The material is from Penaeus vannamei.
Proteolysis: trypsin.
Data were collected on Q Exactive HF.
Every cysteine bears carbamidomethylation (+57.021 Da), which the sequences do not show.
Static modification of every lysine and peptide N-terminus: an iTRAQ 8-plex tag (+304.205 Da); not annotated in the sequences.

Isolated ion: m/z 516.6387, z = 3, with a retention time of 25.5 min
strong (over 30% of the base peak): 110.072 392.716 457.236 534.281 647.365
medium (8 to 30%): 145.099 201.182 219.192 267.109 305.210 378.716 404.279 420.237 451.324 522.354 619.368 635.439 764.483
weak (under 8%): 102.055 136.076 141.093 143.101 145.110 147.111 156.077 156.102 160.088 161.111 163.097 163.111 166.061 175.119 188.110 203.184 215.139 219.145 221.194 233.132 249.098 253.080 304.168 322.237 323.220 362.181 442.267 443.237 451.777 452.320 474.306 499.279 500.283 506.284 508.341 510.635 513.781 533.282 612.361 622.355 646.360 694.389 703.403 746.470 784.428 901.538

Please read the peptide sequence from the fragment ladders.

Since the precursor at m/z 516.6387 has charge 3+, its neutral mass is 1546.894 Da.

From a start of water plus a proton (19.018), the y ions read from the C-terminal end:
y2 522.354: +503.336 = possibly A + K(+304.21)
y3 635.439: +113.085 = L/I
y4 764.483: +129.044 = E
y5 901.538: +137.055 = H
From the end of the y ladder to the whole peptide (MH+): 646.36 = an unread stretch

b series, read from the N-terminus, starting from a proton (1.007):
b1 420.237: +419.230 = D with the terminal +304.21
b2 534.281: +114.044 = N
b3 647.365: +113.084 = L/I
b4 784.428: +137.063 = H

Reading, N- to C-terminus: DNLHEL{503.336} (unresolved stretches are given as masses). Mass does not tell L from I, so L stands for either.

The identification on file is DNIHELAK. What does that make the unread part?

The gap of 503.336 is AK[+304.2054], calculated 503.337.
The peptide's calculated mass is 1546.893 Da.

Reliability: almost certain
Peak identities: 102.06 immonium E; 110.07 immonium H; 249.10 internal-HE-H2O; 267.11 internal-HE; 305.21 cleaved tag; 392.72 b4++; 420.24 b1; 442.27 y5-H2O++; 457.24 b5++; 506.28 a2; 510.64 p-H2O+++; 513.78 b6++; 522.35 y2; 534.28 b2; 619.37 a3; 635.44 y3; 647.37 b3; 746.47 y4-H2O; 764.48 y4; 784.43 b4; 901.54 y5